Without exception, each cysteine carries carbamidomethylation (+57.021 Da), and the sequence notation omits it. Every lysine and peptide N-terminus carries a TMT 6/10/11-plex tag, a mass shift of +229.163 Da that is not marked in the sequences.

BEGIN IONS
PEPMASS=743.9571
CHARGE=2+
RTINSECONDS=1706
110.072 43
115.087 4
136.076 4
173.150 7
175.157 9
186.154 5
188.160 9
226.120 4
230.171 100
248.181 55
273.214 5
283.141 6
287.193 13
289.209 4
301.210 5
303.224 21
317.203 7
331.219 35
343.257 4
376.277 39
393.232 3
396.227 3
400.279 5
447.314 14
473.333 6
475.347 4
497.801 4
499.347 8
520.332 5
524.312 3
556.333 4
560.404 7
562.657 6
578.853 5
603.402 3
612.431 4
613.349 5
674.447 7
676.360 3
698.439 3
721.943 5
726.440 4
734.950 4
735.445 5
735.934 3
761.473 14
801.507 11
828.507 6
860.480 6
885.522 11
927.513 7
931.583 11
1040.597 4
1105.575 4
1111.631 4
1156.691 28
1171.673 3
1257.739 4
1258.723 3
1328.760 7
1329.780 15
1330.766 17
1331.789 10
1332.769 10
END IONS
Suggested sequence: TPQGLSNLAK [high, 99%]
Modified residues: only the fixed ones; Formula: C60[13C]8H117N15[15N]2O19; Calculated monoisotopic mass: 1485.8921 Da; Intensity explained: 49%; Bonds covered: 8 of 9; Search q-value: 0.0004; Species: Homo sapiens; Neutral mass: 1485.900 Da; Order not shown by the fragments: P2-Q3
Assigned peaks:
* 230.171 = intact tag
* 376.277 = y1
* 331.219 = b1
* 1156.691 = y9
* 303.224 = a1
* 761.473 = y5
* 447.314 = y2
* 931.583 = y7
* 674.447 = y4
* 560.404 = y3
* 927.513 = b7
* 283.141 = int(PQG)
* 735.445 = prec-NH3(2+)
* 578.853 = y9(2+)
* 400.279 = a2
* 613.349 = b4
* 1040.597 = b8
* 734.950 = prec-H2O(2+)
* 726.440 = b5
* 556.333 = b3
* 1111.631 = b9
* 698.439 = a5
* 396.227 = int(PQGL)

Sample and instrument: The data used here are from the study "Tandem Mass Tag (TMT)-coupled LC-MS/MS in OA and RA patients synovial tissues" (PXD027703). Organism of origin: Homo sapiens. Experimental condition: run type: fraction series; material: synovial tissue; mixed groups: rheumatoid arthritis pools and osteoarthritis pools; extract: high pH reversed-phase peptide fraction. Protease: trypsin. Precursors were fragmented using HCD; instrument: Q Exactive.